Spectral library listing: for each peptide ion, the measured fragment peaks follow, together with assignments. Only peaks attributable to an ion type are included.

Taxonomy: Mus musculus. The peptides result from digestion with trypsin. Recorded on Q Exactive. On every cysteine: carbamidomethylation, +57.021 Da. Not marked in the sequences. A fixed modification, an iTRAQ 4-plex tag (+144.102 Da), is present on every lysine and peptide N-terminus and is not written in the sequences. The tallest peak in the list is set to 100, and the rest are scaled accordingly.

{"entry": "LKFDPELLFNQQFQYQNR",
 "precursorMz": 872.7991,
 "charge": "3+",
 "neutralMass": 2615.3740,
 "x": [120.081, 136.076, 145.108, 175.119, 227.103, 243.109, 272.135, 276.134, 289.162, 340.186, 396.746, 417.220, 509.795, 530.391, 535.300, 566.336, 580.284, 649.465, 677.460, 691.315, 708.341, 792.487, 855.411, 983.470, 990.588, 1018.582, 1094.500, 1111.528, 1131.667, 1225.569, 1372.640],
 "relInt": [30, 7, 10, 16, 15, 7, 7, 10, 8, 17, 100, 8, 42, 11, 9, 16, 15, 5, 8, 6, 11, 87, 21, 11, 6, 25, 6, 7, 8, 8, 6],
 "label": ["immonium F", "immonium Y", "cleaved tag", "y1", "internal PE", "internal NQ", "y2-NH3", "internal QF", "y2", "internal PEL", "b4++", "y3", "b6++", "b2", "internal KFD", "b7++", "y4", "a3", "b3", "y5-NH3", "y5", "b4", "y6", "y7", "a6", "b6", "y8-NH3", "y8", "b7", "y9", "y10"]}
Estimated probability: 0.99

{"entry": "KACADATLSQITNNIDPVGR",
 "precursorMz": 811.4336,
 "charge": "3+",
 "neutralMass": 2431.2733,
 "x": [145.108, 169.133, 175.119, 197.128, 216.098, 232.140, 360.209, 410.250, 411.234, 417.723, 428.261, 453.240, 494.760, 503.765, 543.289, 551.306, 560.308, 594.818, 603.824, 656.374, 719.410, 770.416, 834.439, 884.460, 905.476, 985.505, 988.514, 1006.525, 1098.589, 1119.608, 1188.631],
 "relInt": [6, 5, 16, 5, 9, 11, 4, 5, 6, 50, 100, 27, 36, 23, 8, 5, 5, 9, 3, 5, 4, 4, 25, 9, 14, 22, 16, 10, 7, 4, 5],
 "label": ["cleaved tag", "internal PV-CO", "y1", "internal PV", "internal SQ", "y2", "b4++", "y4-H2O", "y4-NH3", "b5++", "y4", "b6++", "b7-H2O++", "b7++", "y5", "b8-H2O++", "b8++", "b9-H2O++", "b9++", "y6", "b4", "y7", "b5", "y8", "b6", "y9", "b7-H2O", "b7", "y10", "b8", "b9-H2O"]}
Estimated probability: 0.99

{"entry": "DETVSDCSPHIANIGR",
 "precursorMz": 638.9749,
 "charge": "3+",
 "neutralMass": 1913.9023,
 "x": [110.071, 133.043, 145.108, 175.119, 207.124, 232.140, 235.119, 260.136, 389.179, 390.727, 439.254, 459.267, 472.216, 490.227, 530.304, 571.285, 589.294, 636.768, 643.388, 676.328, 780.448, 791.355, 877.500, 1020.401, 1038.423, 1326.614],
 "relInt": [29, 17, 33, 53, 29, 14, 44, 20, 17, 31, 19, 20, 30, 39, 98, 19, 40, 12, 100, 14, 43, 55, 64, 12, 15, 13],
 "label": ["immonium H", "immonium C(cam)", "cleaved tag", "y1", "internal PH-CO", "y2", "internal PH", "b1", "b2", "y7++", "y8++", "y4", "b3-H2O", "b3", "y5", "b4-H2O", "b4", "b10++", "y6", "b5", "y7", "b6", "y8", "b8-H2O", "b8", "y12"]}
Estimated probability: 0.99

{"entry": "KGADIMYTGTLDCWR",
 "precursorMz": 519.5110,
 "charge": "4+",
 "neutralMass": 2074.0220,
 "x": [104.053, 136.076, 145.108, 159.092, 175.119, 330.700, 344.172, 361.198, 387.242, 452.762, 521.229, 534.295, 575.813, 636.256, 660.393, 749.340, 773.477, 889.399, 904.518, 907.411],
 "relInt": [7, 47, 13, 8, 15, 100, 5, 7, 55, 40, 32, 9, 8, 49, 24, 17, 23, 7, 19, 7],
 "label": ["immonium M", "immonium Y", "cleaved tag", "immonium W", "y1", "b4++", "y2-NH3", "y2", "b5++", "b6++", "y3", "b7++", "b8-H2O++", "y4", "b4", "y5", "b5", "y7-H2O", "b6", "y7"]}
Estimated probability: 0.99

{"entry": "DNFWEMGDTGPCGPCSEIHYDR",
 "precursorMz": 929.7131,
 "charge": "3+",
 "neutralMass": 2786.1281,
 "x": [110.071, 120.081, 136.076, 145.108, 175.119, 260.136, 315.111, 374.181, 453.208, 493.253, 521.248, 590.267, 679.334, 703.352, 707.325, 836.368, 919.432, 1176.509, 1233.534],
 "relInt": [62, 29, 34, 100, 89, 67, 25, 29, 34, 68, 98, 52, 28, 26, 32, 61, 25, 36, 43],
 "label": ["immonium H", "immonium F", "immonium Y", "cleaved tag", "y1", "b1", "internal GPC", "b2", "y3", "a3", "b3", "y4", "a4", "y5", "b4", "b5", "y7", "y9", "y10"]}
Estimated probability: 0.99

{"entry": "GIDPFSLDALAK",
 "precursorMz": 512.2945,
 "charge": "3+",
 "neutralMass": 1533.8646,
 "x": [120.081, 145.108, 159.076, 173.129, 187.071, 201.123, 202.130, 229.118, 287.220, 291.214, 300.155, 315.215, 316.149, 362.252, 430.241, 475.336, 527.294, 546.373, 646.367, 661.400, 674.362, 743.385, 761.395, 989.506, 1060.543],
 "relInt": [22, 5, 3, 10, 3, 8, 4, 8, 4, 40, 4, 9, 8, 69, 100, 24, 22, 17, 4, 18, 16, 24, 9, 8, 4],
 "label": ["immonium F", "cleaved tag", "internal DA-CO", "internal SL-CO", "internal DA", "internal SL", "b1", "internal ID", "a2", "y1", "internal LDA", "b2", "internal SLD", "y2", "b3", "y3", "b4", "y4", "a5", "y5", "b5", "b6-H2O", "b6", "b8", "b9"]}
Estimated probability: 0.99